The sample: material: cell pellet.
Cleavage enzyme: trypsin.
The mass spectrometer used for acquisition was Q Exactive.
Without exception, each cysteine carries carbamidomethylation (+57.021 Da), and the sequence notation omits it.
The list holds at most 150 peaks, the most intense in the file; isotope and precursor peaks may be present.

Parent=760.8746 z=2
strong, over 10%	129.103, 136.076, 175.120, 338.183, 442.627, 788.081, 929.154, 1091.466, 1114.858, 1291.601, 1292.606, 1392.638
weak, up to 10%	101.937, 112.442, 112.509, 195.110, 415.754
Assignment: KTTVENAFYEYR (90%)
Chemical formula: C69H101N17O22; Theoretical neutral mass: 1519.7307 Da; Intensity explained: 45%; Backbone bonds with an ion: 5 of 11; From protein: FTR1 family protein (HMPREF9195_02241, A0AA87NKS6); Protein positions: 96-107; Stretches of unproven order: T3-V4, E5-E10
Matched peaks:
  136.076 imm Y
  175.120 y1
  338.183 y2
  1091.466 y8
  1291.601 y10
  1292.606 y10+i
  1392.638 y11